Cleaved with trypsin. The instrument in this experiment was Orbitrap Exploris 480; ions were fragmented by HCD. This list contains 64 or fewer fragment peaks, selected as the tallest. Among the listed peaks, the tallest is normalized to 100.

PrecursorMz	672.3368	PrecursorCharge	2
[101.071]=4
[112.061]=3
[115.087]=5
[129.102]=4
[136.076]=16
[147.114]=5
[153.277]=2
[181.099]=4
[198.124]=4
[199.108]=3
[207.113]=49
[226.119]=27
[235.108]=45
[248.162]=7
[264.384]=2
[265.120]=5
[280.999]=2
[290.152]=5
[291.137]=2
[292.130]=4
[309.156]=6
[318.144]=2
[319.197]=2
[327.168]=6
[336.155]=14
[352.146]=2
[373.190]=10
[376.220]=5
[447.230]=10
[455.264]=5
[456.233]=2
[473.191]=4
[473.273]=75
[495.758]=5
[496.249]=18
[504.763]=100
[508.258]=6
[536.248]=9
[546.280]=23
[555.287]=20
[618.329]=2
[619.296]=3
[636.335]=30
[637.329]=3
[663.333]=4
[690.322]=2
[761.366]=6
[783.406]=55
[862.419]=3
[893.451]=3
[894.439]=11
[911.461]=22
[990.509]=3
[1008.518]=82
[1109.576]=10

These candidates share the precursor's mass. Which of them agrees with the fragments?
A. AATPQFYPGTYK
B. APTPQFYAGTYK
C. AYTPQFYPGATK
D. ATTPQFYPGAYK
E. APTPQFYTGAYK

C, sequence AYTPQFYPGATK.

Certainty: firm
Fragment assignments: 147.114 y(1), 248.162 y(2), 319.197 y(3), 376.220 y(4), 473.273 y(5), 636.335 y(6), 783.406 y(7), 911.461 y(8), 456.233 y(8)(2+), 1008.518 y(9), 504.763 y(9)(2+), 1109.576 y(10), 555.287 y(10)(2+), 235.108 b(2), 336.155 b(3), 129.102 y(1)-H2O, 455.264 y(5)-H2O, 618.329 y(6)-H2O, 893.451 y(8)-H2O, 894.439 y(8)-NH3, 447.230 y(8)-H2O(2+), 990.509 y(9)-H2O, 495.758 y(9)-H2O(2+), 496.249 y(9)-NH3(2+), 546.280 y(10)-H2O(2+), 318.144 b(3)-H2O, 690.322 b(6)-H2O, 207.113 a(2), 663.333 precursor-H2O(2+), 181.099 internal TP-H2O, 198.124 internal PQ-CO, 199.108 internal TP, 226.119 internal PQ, 265.120 internal YT, 309.156 internal TPQ-H2O, 327.168 internal TPQ, 373.190 internal PQF, 536.248 internal PQFY, 101.071 imm(Q), 136.076 imm(Y)